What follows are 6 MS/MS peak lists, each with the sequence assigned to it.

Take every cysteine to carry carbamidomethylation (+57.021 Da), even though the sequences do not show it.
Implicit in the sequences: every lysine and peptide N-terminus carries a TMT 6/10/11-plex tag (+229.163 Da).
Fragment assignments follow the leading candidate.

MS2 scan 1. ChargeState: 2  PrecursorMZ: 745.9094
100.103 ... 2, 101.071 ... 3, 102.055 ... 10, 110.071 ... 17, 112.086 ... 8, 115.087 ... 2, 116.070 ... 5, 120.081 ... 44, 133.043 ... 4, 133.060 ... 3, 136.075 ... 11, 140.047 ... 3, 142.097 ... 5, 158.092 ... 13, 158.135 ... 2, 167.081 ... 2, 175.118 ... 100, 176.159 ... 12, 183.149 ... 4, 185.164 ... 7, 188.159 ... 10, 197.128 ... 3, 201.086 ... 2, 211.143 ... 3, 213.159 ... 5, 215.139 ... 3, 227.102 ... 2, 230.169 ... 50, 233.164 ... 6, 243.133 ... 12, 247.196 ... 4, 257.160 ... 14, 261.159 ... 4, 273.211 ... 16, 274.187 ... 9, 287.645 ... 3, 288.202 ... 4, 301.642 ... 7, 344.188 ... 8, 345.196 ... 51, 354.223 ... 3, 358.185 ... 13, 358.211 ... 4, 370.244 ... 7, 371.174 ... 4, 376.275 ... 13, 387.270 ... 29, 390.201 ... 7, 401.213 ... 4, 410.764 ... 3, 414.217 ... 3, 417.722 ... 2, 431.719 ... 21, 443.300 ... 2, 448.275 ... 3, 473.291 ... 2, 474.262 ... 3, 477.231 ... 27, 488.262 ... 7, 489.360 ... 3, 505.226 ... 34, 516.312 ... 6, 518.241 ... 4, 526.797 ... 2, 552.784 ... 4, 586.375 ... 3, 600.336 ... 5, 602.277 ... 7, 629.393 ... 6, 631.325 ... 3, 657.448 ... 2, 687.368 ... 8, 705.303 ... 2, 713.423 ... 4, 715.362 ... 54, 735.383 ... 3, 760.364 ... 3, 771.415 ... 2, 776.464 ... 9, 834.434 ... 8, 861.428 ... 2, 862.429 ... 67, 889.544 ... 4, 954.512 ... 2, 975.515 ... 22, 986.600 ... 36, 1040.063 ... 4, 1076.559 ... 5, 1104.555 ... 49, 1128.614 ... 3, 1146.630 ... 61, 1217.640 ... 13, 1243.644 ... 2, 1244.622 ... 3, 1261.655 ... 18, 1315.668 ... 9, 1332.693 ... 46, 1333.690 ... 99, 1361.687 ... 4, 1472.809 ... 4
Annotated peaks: 102.055 (imm(E)) | 112.086 (imm(R-NH3)) | 120.081 (imm(F)) | 133.043 (imm(C(cam))) | 158.092 (y1-NH3) | 175.118 (y1) | 183.149 (int. PL-CO) | 185.164 (int. LV-CO) | 211.143 (int. PL) | 213.159 (int. LV) | 215.139 (int. IE-CO) | 230.169 (cleaved tag) | 233.164 (int. LF-CO) | 243.133 (int. IE) | 257.160 (y2-NH3) | 261.159 (int. LF) | 274.187 (y2) | 345.196 (b1) | 358.211 (int. PLF) | 370.244 (y3-NH3) | 371.174 (int. CPL) | 387.270 (y3) | 390.201 (int. FIE) | 477.231 (a2) | 505.226 (b2) | 516.312 (y4) | 518.241 (int. CPLF) | 600.336 (int. PLFIE) | 602.277 (b3) | 629.393 (y5) | 687.368 (a4) | 713.423 (int. PLFIEL) | 715.362 (b4) | 776.464 (y6) | 834.434 (a5) | 862.429 (b5) | 889.544 (y7) | 975.515 (b6) | 986.600 (y8) | 1076.559 (a7) | 1104.555 (b7) | 1128.614 (y9-H2O) | 1146.630 (y9) | 1217.640 (b8)
Possible identities:
1. DCPLFIELVR [fairly confident, 90%]
Protein's organism: Nematostella vectensis
Measured neutral mass: 1489.804 Da
Residues whose order the peaks leave open: none

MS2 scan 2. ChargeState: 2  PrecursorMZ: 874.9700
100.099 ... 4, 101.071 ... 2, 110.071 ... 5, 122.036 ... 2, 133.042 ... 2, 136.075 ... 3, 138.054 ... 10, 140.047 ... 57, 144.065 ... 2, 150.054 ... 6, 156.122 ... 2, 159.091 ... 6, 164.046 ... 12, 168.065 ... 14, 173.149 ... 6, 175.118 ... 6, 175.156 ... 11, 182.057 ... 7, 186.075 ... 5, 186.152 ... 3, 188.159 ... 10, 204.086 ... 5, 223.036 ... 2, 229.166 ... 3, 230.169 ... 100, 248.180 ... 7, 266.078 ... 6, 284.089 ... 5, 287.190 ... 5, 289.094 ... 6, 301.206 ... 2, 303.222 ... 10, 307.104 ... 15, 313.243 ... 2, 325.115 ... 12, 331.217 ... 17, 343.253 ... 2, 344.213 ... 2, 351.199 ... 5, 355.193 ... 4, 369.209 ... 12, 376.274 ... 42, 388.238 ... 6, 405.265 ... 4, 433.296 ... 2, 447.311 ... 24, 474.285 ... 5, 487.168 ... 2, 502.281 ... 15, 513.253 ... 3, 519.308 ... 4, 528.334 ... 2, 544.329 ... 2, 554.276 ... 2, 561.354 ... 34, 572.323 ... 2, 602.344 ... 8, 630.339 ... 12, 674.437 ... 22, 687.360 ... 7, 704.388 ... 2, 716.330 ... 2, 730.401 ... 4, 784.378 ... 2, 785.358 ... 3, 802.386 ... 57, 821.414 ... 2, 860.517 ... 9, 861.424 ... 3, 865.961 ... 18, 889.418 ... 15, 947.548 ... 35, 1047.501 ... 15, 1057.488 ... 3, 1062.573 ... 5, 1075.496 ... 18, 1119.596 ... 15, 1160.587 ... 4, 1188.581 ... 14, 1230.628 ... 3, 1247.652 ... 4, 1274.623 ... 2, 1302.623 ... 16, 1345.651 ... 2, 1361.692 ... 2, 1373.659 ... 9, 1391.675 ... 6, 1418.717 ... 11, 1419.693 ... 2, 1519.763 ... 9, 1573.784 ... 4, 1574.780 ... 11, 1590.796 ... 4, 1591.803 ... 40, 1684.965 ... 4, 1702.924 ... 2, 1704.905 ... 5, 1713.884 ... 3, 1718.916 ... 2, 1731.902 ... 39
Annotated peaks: 101.071 (imm(Q)) | 159.091 (imm(W)) | 230.169 (cleaved tag) | 303.222 (a1) | 331.217 (b1) | 376.274 (y1) | 388.238 (b2) | 447.311 (y2) | 502.281 (b3) | 544.329 (y3-NH3) | 561.354 (y3) | 602.344 (a4) | 630.339 (b4) | 674.437 (y4) | 687.360 (b5) | 784.378 (b6-H2O) | 785.358 (b6-NH3) | 802.386 (b6) | 860.517 (y5) | 861.424 (a7) | 865.961 (precursor-H2O++) | 889.418 (b7) | 947.548 (y6) | 1047.501 (a8) | 1057.488 (b8-H2O) | 1062.573 (y7) | 1075.496 (b8) | 1119.596 (y8) | 1160.587 (a9) | 1188.581 (b9) | 1230.628 (y9-NH3) | 1247.652 (y9) | 1274.623 (a10) | 1302.623 (b10) | 1361.692 (y10) | 1373.659 (b11) | 1418.717 (y11)
Possible identities:
1. TGNQGDSWLNAK [confident, 99%]
Protein's organism: Nematostella vectensis
Measured neutral mass: 1747.925 Da
Residues whose order the peaks leave open: none

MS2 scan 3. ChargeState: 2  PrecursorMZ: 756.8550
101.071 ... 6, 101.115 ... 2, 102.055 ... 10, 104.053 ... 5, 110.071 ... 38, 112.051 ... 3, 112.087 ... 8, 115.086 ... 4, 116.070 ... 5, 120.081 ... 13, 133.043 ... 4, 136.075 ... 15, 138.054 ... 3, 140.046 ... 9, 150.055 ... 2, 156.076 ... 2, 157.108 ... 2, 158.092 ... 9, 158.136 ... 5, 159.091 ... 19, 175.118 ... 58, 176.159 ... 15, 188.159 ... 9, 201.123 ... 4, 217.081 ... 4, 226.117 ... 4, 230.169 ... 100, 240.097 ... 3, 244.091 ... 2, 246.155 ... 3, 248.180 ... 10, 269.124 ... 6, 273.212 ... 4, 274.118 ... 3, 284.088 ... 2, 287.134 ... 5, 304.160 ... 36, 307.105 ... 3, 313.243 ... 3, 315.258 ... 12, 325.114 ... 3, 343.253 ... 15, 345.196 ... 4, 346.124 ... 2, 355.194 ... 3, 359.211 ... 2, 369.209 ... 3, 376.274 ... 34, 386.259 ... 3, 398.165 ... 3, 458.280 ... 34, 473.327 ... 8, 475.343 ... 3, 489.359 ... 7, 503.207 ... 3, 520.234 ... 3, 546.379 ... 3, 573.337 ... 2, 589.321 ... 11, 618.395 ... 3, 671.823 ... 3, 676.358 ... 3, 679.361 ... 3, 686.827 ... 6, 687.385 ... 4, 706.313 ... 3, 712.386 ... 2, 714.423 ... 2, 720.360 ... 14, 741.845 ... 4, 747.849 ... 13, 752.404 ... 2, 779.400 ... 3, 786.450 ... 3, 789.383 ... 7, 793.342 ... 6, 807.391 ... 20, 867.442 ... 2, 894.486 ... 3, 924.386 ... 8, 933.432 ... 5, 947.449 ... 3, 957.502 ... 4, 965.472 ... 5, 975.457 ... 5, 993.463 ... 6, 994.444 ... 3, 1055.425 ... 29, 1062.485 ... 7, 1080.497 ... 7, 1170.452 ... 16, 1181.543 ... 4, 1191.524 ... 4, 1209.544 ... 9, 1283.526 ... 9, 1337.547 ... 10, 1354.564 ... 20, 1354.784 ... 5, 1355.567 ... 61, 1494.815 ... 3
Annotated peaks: 102.055 (imm(E)) | 104.053 (imm(M)) | 112.087 (imm(R-NH3)) | 157.108 (y1-H2O) | 158.092 (y1-NH3) | 159.091 (imm(W)) | 175.118 (y1) | 230.169 (cleaved tag) | 287.134 (y2-NH3) | 304.160 (y2) | 315.258 (a1) | 343.253 (b1) | 346.124 (int. SEE) | 458.280 (b2) | 503.207 (y4-NH3) | 520.234 (y4) | 589.321 (b3) | 706.313 (y5) | 720.360 (b4) | 747.849 (precursor-H2O++) | 779.400 (a5) | 789.383 (b5-H2O) | 793.342 (y6) | 807.391 (b5) | 924.386 (y7) | 965.472 (a6) | 975.457 (b6-H2O) | 993.463 (b6) | 1055.425 (y8) | 1062.485 (b7-H2O) | 1080.497 (b7) | 1170.452 (y9) | 1181.543 (a8) | 1191.524 (b8-H2O) | 1209.544 (b8)
Possible identities:
1. LDMMSWSEER [confident, 99%]
Protein's organism: Nematostella vectensis
Measured neutral mass: 1511.695 Da
Residues whose order the peaks leave open: none

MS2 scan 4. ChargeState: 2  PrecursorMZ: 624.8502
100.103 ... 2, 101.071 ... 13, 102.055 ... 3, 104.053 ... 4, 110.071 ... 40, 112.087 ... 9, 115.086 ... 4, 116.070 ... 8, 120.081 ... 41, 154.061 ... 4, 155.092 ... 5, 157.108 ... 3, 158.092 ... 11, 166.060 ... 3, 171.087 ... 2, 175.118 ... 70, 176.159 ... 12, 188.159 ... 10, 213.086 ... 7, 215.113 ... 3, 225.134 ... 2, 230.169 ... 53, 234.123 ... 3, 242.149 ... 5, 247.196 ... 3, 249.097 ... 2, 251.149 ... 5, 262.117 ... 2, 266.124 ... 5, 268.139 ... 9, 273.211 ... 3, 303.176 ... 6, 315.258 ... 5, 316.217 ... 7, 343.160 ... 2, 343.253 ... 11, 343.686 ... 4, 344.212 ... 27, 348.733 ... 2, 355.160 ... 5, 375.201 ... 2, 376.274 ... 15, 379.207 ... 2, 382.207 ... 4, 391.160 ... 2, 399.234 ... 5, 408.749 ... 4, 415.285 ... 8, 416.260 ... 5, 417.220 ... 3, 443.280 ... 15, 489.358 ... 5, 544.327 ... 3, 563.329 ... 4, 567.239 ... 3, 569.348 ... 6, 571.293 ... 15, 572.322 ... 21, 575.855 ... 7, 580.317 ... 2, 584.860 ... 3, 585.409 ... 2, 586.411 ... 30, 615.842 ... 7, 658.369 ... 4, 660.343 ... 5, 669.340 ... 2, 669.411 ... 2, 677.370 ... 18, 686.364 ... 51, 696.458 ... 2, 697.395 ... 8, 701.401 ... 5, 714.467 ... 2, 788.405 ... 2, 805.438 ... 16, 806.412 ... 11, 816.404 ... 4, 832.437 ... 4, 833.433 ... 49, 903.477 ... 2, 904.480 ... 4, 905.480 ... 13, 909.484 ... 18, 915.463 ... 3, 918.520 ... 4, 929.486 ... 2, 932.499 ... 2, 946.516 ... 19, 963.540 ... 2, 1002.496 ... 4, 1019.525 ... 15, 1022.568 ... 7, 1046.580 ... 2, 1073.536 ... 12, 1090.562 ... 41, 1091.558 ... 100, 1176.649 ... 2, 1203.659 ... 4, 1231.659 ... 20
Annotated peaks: 101.071 (imm(Q)) | 102.055 (imm(E)) | 112.087 (imm(R-NH3)) | 120.081 (imm(F)) | 157.108 (y1-H2O) | 158.092 (y1-NH3) | 175.118 (y1) | 230.169 (cleaved tag) | 303.176 (y2) | 316.217 (a1) | 343.160 (int. VEN) | 344.212 (b1) | 375.201 (int. NFL) | 391.160 (int. ENF) | 399.234 (y3-NH3) | 415.285 (a2) | 416.260 (y3) | 443.280 (b2) | 544.327 (a3) | 563.329 (y4) | 572.322 (b3) | 615.842 (precursor-H2O++) | 658.369 (a4) | 660.343 (y5-NH3) | 669.340 (b4-NH3) | 677.370 (y5) | 686.364 (b4) | 788.405 (y6-H2O) | 805.438 (a5) | 806.412 (y6) | 816.404 (b5-NH3) | 833.433 (b5) | 905.480 (y7) | 918.520 (a6) | 929.486 (b6-NH3) | 946.516 (b6)
Possible identities:
1. NVENFLQR [confident, 99%]
Protein's organism: Nematostella vectensis
Measured neutral mass: 1247.686 Da
Residues whose order the peaks leave open: none

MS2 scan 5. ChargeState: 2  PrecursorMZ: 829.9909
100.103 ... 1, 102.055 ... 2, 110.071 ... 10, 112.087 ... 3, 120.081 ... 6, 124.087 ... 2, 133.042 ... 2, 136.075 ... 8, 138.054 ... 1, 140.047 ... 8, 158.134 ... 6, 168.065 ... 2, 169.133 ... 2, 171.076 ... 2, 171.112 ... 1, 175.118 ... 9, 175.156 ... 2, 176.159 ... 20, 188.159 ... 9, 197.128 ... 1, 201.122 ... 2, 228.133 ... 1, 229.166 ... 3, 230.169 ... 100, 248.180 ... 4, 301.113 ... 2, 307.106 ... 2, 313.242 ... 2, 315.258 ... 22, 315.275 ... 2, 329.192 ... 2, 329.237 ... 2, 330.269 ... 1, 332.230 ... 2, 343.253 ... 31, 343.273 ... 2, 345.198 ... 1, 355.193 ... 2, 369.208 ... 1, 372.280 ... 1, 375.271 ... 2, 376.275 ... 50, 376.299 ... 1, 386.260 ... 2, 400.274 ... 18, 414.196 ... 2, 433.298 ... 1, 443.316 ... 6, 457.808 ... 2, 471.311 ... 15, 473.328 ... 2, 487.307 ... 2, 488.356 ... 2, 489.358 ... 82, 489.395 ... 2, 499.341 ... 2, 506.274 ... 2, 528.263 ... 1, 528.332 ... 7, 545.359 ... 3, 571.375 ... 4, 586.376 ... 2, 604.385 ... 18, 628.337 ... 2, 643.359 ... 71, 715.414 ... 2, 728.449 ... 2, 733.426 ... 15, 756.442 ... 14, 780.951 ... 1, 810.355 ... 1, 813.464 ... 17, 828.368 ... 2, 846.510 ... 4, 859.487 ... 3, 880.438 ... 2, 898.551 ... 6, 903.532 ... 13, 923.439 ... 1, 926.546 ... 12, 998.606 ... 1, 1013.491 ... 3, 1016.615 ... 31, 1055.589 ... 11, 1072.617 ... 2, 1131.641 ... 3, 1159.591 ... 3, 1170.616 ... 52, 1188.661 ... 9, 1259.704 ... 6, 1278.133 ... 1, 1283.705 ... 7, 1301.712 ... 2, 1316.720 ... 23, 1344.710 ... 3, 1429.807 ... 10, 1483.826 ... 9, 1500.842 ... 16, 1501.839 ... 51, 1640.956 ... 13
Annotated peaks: 102.055 (imm(E)) | 171.112 (int. LG) | 230.169 (cleaved tag) | 301.113 (int. GAGD) | 315.258 (a1) | 343.253 (b1) | 372.280 (a2) | 376.275 (y1) | 400.274 (b2) | 443.316 (a3) | 471.311 (b3) | 489.358 (y2) | 528.332 (b4) | 586.376 (y3-H2O) | 604.385 (y3) | 643.359 (b5) | 715.414 (y4-H2O) | 728.449 (a6) | 733.426 (y4) | 756.442 (b6) | 813.464 (b7) | 846.510 (y5) | 898.551 (a8) | 903.532 (y6) | 926.546 (b8) | 998.606 (y7-H2O) | 1016.615 (y7) | 1055.589 (b9) | 1131.641 (y8) | 1170.616 (b10) | 1188.661 (y9) | 1259.704 (y10) | 1283.705 (b11) | 1316.720 (y11)
Possible identities:
1. LGAGDLGIEDIK [confident, 99%]
Protein's organism: Nematostella vectensis
Measured neutral mass: 1657.967 Da
Residues whose order the peaks leave open: none

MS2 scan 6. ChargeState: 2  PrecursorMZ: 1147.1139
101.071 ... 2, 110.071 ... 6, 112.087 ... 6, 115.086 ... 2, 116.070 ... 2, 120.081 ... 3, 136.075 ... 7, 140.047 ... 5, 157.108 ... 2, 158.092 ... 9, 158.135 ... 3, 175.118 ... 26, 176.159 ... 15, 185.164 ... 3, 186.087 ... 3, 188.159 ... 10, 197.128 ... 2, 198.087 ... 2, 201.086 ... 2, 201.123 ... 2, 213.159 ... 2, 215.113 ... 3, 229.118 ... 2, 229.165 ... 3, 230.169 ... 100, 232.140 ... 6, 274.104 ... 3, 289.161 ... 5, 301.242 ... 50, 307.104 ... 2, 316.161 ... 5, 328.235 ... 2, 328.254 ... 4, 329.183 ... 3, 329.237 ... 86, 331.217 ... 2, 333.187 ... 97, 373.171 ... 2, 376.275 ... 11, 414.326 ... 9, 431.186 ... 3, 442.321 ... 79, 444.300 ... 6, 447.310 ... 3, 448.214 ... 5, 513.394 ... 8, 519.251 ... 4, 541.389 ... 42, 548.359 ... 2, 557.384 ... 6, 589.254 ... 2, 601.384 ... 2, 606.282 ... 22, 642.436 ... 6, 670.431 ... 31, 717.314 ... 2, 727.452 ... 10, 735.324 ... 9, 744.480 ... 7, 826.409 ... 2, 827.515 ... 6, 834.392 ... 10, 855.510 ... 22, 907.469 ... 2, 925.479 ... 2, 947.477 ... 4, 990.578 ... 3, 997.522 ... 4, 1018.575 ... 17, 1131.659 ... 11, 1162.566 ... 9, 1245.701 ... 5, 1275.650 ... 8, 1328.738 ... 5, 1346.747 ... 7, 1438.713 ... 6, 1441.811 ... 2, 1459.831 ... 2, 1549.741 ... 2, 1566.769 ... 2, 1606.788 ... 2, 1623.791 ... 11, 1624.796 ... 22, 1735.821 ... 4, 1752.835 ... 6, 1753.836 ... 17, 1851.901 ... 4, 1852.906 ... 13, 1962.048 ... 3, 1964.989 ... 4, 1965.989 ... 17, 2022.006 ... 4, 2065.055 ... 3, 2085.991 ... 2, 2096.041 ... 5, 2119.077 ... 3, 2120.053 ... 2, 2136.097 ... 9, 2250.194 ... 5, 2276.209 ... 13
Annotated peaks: 101.071 (imm(Q)) | 112.087 (imm(R-NH3)) | 136.075 (imm(Y)) | 157.108 (y1-H2O) | 158.092 (y1-NH3) | 175.118 (y1) | 185.164 (int. LV-CO) | 186.087 (int. GQ) | 201.123 (int. VE-CO) | 213.159 (int. LV) | 215.113 (y2-NH3) | 229.118 (int. VE) | 230.169 (cleaved tag) | 232.140 (y2) | 274.104 (int. SAD) | 301.242 (a1) | 316.161 (y3-NH3) | 329.183 (int. LNT) | 329.237 (b1) | 333.187 (y3) | 414.326 (a2) | 431.186 (y4-NH3) | 442.321 (b2) | 448.214 (y4) | 513.394 (a3) | 519.251 (y5) | 541.389 (b3) | 589.254 (y6-NH3) | 606.282 (y6) | 642.436 (a4) | 670.431 (b4) | 717.314 (y7-H2O) | 727.452 (b5) | 735.324 (y7) | 827.515 (a6) | 834.392 (y8) | 855.510 (b6) | 947.477 (y9) | 990.578 (a7) | 1018.575 (b7) | 1131.659 (b8) | 1162.566 (y11) | 1245.701 (b9) | 1275.650 (y12) | 1328.738 (b10-H2O) | 1346.747 (b10) | 1438.713 (y13) | 1441.811 (b11-H2O) | 1459.831 (b11) | 1549.741 (y14-NH3) | 1566.769 (y14) | 1623.791 (y15) | 1735.821 (y16-NH3) | 1752.835 (y16) | 1851.901 (y17) | 1964.989 (y18)
Possible identities:
1. VLVEGQYLNTIVESADTGR [confident, 99%]
Protein's organism: Nematostella vectensis
Measured neutral mass: 2292.213 Da
Residues whose order the peaks leave open: none

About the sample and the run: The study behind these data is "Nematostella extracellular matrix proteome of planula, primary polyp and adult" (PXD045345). The origin of the sample is Nematostella vectensis. The digest was prepared with trypsin. Spectra were acquired on Q Exactive.